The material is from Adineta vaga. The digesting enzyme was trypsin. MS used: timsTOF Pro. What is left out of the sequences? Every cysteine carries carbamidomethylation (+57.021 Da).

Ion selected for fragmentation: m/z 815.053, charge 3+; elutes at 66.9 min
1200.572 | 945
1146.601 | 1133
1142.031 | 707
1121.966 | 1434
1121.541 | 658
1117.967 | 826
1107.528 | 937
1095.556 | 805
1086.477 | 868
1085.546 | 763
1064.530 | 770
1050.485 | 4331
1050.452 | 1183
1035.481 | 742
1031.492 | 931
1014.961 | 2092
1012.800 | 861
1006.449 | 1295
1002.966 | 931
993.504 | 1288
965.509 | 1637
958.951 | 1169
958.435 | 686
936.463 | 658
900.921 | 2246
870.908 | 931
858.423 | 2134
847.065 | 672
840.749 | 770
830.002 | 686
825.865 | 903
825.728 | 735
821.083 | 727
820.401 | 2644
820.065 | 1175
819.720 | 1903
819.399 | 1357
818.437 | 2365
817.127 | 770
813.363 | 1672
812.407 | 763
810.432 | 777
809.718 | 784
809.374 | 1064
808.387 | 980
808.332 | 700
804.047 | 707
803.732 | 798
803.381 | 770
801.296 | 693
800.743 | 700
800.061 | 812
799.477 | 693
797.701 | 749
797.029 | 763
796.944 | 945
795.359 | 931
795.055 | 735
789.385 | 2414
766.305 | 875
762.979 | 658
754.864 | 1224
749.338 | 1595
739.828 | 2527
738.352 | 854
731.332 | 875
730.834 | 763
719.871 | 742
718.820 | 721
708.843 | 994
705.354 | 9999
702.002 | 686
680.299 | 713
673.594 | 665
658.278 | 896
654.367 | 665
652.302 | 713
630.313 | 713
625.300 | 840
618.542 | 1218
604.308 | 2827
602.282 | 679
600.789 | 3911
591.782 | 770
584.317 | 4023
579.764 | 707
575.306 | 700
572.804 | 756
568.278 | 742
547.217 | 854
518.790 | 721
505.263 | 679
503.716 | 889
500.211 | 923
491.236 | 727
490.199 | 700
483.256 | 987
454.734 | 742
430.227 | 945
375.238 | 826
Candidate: ETLANNYEREEEFLTNDLSR [near certain]
Modified residues: none | Chemical formula: C103H159N29O40 | Intensity explained: 32% | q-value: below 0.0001 | Precursor neutral mass: 2442.137 Da
Ions assigned: 375.238 is y3, 483.256 is y8++, 604.308 is y5, 625.300 is b6-H2O, 705.354 is y6, 738.352 is y18+++, 739.828 is b12++, 754.864 is y12++, 809.374 is p-NH3+++, 813.363 is b13++, 818.437 is y7, 819.399 is y13++, 900.921 is y14++, 965.509 is y8, 1006.449 is y16-NH3++, 1014.961 is y16++, 1050.485 is y17++